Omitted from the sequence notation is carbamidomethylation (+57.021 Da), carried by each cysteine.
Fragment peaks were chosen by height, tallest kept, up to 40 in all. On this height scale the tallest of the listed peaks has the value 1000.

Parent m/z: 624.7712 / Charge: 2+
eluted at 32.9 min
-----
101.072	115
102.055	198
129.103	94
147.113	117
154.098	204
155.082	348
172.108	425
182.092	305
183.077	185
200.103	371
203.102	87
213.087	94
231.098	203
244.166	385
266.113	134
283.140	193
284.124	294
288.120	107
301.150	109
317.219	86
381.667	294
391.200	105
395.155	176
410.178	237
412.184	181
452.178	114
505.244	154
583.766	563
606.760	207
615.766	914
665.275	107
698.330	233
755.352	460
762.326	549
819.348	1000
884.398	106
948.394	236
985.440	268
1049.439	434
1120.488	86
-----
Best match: QATEGPCNM(ox)PK, probability 99%
Molecular formula: C49H81N15O19S2
Monoisotopic mass: 1247.5275 Da
Matched intensity: 85%
Protein: Enoyl-CoA delta isomerase 2 (ECI2, O75521)
Neutral mass: 1247.528 Da
Identified fragments:
-----
101.072	115 [a(1)]
102.055	198 [E immonium]
129.103	94 [y(1)-H2O]
147.113	117 [y(1)]
154.098	204 [?]
155.082	348 [GP internal]
172.108	425 [a(2)]
182.092	305 [b(2)-H2O]
183.077	185 [b(2)-NH3]
200.103	371 [b(2)]
203.102	87 [TE-CO internal]
213.087	94 [TE-H2O internal]
231.098	203 [TE internal]
244.166	385 [y(2)]
266.113	134 [?]
283.140	193 [b(3)-H2O]
284.124	294 [b(3)-NH3]
288.120	107 [TEG internal]
301.150	109 [b(3)]
317.219	86 [?]
381.667	294 [y(6)^2]
391.200	105 [y(3)]
395.155	176 [?]
410.178	237 [y(7)^2]
412.184	181 [b(4)-H2O]
452.178	114 [?]
505.244	154 [y(4)]
583.766	563 [?]
606.760	207 [?]
615.766	914 [precursor-H2O^2]
665.275	107 [y(5)]
698.330	233 [y(6)-CH4SO]
755.352	460 [y(7)-CH4SO]
762.326	549 [y(6)]
819.348	1000 [y(7)]
884.398	106 [y(8)-CH4SO]
948.394	236 [y(8)]
985.440	268 [y(9)-CH4SO]
1049.439	434 [y(9)]
1120.488	86 [?]
-----

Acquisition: Organism: Homo sapiens. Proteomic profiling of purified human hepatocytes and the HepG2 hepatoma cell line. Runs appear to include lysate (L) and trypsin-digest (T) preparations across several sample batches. Conditions of this sample: method: Q Exactive, LC-MS/MS. The proteins underwent trypsin digestion. Fragmentation used: HCD.